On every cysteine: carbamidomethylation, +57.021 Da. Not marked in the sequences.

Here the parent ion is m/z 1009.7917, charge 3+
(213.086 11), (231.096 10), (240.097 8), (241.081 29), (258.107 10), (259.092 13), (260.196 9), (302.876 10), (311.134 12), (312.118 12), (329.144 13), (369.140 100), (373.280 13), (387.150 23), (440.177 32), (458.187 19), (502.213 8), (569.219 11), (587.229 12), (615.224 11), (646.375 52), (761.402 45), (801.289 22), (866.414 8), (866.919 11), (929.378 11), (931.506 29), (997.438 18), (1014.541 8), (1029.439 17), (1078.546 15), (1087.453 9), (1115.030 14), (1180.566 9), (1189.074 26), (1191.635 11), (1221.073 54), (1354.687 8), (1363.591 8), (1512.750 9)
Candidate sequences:
1. EEQAEPDGTEDADKSAYLM[+15.9949]GLN[+0.9840]SADLLK: 99%
Mods: oxidation on M19 and deamidation on N22 | Elemental formula: C126H199N31O53S | Monoisotopic mass: 3026.3550 Da | Intensity explained: 81% | Cleavages seen: 14 of 27 | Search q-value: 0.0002 | Species: Mus musculus | Observed mass: 3026.353 Da | Residues the ladder does not order: P6-D7, G8-K14, S15-A16, G20-L21, S23-D25, L27-K28
Peak identities: b3-H2O (369.140); y23 2+ (1221.073); y6 (646.375); y7 (761.402); b4-H2O (440.177); b2-H2O (241.081); y9 (931.506); y23-CH4SO 2+ (1189.074); b3 (387.150); b4 (458.187); y10 (1078.546); y21 2+ (1115.030); internal-EQA (329.144); y3 (373.280); b2 (259.092); internal-EQA-H2O (311.134); b5 (587.229); b5-H2O (569.219); y11 (1191.635); internal-PD (213.086); internal-PDGTED (615.224); a2 (231.096); internal-EQ (258.107); y14 (1512.750); y2 (260.196); y12 (1354.687); internal-EQ-H2O (240.097); y10-CH4SO (1014.541)

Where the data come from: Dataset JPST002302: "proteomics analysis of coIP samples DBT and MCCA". Origin (species): Mus musculus. The sample was digested using trypsin. MS instrument: Q Exactive | fragmentation: HCD.